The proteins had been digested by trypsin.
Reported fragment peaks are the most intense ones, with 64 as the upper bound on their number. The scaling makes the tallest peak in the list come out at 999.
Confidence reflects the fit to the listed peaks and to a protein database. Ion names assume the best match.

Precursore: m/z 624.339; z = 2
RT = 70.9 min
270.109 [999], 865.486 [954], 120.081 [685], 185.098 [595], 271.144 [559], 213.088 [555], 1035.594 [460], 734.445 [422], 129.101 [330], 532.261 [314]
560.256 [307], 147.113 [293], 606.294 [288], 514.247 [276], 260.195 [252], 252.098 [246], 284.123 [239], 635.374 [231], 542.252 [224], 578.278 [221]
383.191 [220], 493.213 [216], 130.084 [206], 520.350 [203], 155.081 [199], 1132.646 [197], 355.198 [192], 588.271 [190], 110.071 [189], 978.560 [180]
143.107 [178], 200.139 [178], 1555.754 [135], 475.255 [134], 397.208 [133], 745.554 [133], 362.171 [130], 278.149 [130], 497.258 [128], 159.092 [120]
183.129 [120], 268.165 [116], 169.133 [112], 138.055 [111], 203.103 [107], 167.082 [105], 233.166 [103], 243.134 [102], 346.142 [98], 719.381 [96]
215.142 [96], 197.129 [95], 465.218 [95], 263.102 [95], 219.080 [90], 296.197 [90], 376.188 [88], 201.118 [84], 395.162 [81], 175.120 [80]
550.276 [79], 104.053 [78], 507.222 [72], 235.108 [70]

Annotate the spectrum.
mz,ion
270.109,b3
865.486,y7
120.081,immonium F
213.088,b2
1035.594,y9
734.445,y6
129.101,y1-H2O
147.113,y1
260.195,y2
252.098,b3-H2O
635.374,y5
383.191,b4
493.213,internal-MVDF
130.084,y1-NH3
520.350,y4
155.081,internal-PG
1132.646,y10
355.198,a4
978.560,y8
475.255,internal-VDFI
362.171,internal-VDF
268.165,internal-PGL
346.142,internal-MVD
263.102,internal-DF
376.188,internal-DFI
104.053,immonium M
235.108,internal-DF-CO

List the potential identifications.
#1 DPGLMVDFIIK (prob. 99%)

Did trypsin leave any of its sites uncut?
None were missed.